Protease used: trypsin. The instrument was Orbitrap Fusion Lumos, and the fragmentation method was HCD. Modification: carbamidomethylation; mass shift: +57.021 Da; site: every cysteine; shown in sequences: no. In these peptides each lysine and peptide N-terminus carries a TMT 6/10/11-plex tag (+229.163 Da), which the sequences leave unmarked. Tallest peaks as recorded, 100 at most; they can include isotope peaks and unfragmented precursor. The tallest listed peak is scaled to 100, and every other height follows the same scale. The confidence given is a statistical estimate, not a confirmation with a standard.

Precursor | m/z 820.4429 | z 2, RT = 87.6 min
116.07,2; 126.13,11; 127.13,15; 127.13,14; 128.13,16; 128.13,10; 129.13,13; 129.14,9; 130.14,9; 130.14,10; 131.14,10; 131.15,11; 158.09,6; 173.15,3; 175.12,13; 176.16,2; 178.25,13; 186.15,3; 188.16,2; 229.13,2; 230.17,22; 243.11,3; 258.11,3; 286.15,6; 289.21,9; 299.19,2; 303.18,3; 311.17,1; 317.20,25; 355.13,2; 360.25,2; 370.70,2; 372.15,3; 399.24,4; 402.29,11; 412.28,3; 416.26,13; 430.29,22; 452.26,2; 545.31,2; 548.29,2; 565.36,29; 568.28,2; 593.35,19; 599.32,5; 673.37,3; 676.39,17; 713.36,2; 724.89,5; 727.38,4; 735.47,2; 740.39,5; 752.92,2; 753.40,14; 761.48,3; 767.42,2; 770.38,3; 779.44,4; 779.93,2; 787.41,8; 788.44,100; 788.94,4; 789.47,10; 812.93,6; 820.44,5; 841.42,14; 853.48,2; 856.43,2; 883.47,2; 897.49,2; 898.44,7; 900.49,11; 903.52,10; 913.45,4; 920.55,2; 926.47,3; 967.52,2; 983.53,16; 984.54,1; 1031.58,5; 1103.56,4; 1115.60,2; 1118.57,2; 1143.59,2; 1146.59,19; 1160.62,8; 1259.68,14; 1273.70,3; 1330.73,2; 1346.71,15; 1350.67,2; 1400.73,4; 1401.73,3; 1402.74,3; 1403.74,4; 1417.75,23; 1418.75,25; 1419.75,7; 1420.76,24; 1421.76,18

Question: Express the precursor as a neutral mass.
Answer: That works out to 1638.871 Da: (m/z − 1.00728) × 2.

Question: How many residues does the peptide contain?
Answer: A total of 12 residues.

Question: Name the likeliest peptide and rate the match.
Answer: SLYM(ox)LNQELGAR 99%

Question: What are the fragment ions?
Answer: reporter (126.13) | reporter (127.13) | reporter (127.13) | reporter (128.13) | reporter (128.13) | reporter (129.13) | reporter (129.14) | reporter (130.14) | reporter (130.14) | reporter (131.14) | reporter (131.15) | y1-17 (158.09) | y1 (175.12) | y2-17 (229.13) | cleaved tag (230.17) | y3-17 (286.15) | a1 (289.21) | y3 (303.18) | b1 (317.20) | internal NQE (372.15) | y4-17 (399.24) | a2 (402.29) | b2-18 (412.28) | y4 (416.26) | b2 (430.29) | y5 (545.31) | a3 (565.36) | b3 (593.35) | y6 (673.37) | b4-64 (676.39) | b4 (740.39) | y7-17 (770.38) | y7 (787.41) | parent-64^2 (788.44) | parent-64^2 13C (788.94) | b5-64 (789.47) | parent^2 (820.44) | b5 (853.48) | y8-17 (883.47) | y8 (900.49) | b6-64 (903.52) | b6 (967.52) | y9-64 (983.53) | y9-64 13C (984.54) | b7-64 (1031.58) | y10-64 (1146.59) | b8-64 (1160.62) | y11-64 (1259.68) | b9-64 (1273.70) | b10-64 (1330.73)

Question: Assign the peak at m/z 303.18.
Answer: The peak at m/z 303.18 comes from y3, that is, the last 3 residues (GAR), charge 1+.

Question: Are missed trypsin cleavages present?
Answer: Zero missed sites.